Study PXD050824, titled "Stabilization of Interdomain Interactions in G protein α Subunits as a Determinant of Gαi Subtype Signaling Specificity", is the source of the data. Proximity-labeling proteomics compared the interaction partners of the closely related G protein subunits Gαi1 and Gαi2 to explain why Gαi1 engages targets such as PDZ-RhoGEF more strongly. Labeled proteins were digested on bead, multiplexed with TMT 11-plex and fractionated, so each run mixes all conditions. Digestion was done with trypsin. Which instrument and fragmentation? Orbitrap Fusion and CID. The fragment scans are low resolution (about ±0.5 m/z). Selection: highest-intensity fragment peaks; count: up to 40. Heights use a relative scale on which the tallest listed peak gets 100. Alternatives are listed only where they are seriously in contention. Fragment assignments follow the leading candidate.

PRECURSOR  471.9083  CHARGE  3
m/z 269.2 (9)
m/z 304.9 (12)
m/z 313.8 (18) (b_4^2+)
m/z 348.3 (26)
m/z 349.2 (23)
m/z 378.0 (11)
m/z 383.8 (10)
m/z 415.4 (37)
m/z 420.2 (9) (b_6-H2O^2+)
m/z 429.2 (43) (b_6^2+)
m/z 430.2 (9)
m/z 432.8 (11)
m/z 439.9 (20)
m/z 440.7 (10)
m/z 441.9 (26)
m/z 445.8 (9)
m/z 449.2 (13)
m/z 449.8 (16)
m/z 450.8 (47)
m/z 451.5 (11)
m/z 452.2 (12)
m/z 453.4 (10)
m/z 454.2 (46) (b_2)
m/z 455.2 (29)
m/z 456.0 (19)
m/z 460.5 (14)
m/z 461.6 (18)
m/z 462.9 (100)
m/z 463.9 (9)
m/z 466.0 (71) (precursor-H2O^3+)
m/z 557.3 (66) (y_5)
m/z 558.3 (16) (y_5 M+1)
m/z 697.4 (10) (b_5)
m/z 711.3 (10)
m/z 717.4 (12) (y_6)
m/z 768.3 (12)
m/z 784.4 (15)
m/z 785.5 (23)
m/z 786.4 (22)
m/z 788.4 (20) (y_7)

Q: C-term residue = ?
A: R, arginine.

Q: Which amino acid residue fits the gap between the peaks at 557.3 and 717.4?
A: Measured gap 160.1 versus residue mass 160.0: a match to cysteine (C) with carbamidomethylation.

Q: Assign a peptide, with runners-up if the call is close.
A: [TMT6plex]-SHTAAC[Carbamidomethyl]PSTPR 0.99

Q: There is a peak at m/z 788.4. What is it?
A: The m/z 788.4 peak is y_7, meaning the last 7 residues (ACPSTPR), charge 1+.

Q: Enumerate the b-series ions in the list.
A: b2, b4, b5 and b6.

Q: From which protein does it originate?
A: E3 ubiquitin-protein ligase RNF19B (RNF19B, Q6ZMZ0), residues 690 to 700.